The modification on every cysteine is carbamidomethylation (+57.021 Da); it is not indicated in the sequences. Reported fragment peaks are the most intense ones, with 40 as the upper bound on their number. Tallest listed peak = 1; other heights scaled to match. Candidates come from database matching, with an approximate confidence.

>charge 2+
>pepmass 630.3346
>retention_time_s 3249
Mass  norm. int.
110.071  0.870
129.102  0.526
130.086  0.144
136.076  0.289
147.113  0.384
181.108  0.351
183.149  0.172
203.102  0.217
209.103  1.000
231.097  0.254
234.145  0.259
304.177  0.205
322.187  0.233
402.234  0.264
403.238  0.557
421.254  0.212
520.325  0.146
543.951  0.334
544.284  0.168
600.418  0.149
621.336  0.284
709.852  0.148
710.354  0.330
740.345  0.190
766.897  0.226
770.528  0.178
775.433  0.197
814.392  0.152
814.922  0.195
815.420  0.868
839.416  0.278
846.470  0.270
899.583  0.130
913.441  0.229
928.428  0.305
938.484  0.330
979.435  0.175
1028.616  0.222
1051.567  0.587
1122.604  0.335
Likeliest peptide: HALVVYDDLSK
Posterior probability: 99%
PTMs: none
Molecular formula: C57H90N14O18
Theoretical neutral mass: 1258.6558 Da
Precursor mass error: -0.9 ppm
Matched intensity: 53%
Backbone bonds with an ion: 8 of 10
Order not fixed by the main ion series: Y6-D8
Marked peaks: immonium H (110.071) | y1-H2O (129.102) | y1-NH3 (130.086) | immonium Y (136.076) | y1 (147.113) | a2 (181.108) | b2 (209.103) | y2 (234.145) | b3-H2O (304.177) | b3 (322.187) | b4 (421.254) | b5 (520.325) | y6 (740.345) | y7 (839.416) | b8 (913.441) | y8 (938.484) | y9 (1051.567) | y10 (1122.604)

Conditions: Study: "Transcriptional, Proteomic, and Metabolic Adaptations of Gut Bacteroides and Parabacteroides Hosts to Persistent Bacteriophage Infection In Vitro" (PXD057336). Enzyme: trypsin. The instrument in this experiment was Orbitrap Exploris 480; ions were fragmented by HCD.